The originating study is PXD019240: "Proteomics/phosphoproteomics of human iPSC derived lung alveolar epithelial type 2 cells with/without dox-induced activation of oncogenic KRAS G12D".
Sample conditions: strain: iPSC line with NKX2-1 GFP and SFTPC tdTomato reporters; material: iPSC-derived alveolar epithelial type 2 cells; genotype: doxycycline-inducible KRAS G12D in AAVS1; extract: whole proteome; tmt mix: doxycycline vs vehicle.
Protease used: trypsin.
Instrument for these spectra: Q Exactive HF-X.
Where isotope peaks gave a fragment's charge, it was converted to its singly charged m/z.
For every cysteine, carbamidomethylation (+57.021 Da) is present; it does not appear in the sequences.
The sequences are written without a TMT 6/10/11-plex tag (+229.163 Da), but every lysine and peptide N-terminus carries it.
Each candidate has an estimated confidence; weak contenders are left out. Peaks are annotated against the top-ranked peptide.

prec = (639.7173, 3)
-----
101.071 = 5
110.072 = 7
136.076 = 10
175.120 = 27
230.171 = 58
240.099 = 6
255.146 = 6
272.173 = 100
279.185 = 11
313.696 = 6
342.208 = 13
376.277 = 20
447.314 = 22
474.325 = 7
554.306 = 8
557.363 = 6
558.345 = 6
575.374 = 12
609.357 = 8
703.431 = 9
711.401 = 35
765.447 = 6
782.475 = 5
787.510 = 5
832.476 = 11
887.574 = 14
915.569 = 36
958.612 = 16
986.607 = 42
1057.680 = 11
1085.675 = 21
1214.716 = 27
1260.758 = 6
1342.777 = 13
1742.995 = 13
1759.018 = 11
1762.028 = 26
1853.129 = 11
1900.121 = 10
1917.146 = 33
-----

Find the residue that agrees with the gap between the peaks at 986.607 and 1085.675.
Between the peaks lies a gap of 99.068, matching valine (V), for which the residue mass is 99.068.

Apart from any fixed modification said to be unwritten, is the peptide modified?
Negative.

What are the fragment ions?
376.277,y1 +K
447.314,y2 +A
575.374,y3 +Q
703.431,y4 +Q
832.476,y5 +E
787.510,b3 +EKA
915.569,b4 +Q
986.607,b5 +A
1085.675,b6 +V
1214.716,b7 +E
1342.777,b8 +Q
557.363,y3-H2O
558.345,y3-NH3
887.574,a4
958.612,a5
1057.680,a6
1917.146,precursor
101.071,imm. Q
230.171,cleaved tag

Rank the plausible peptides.
#1 EKAQAVEQQAK 99%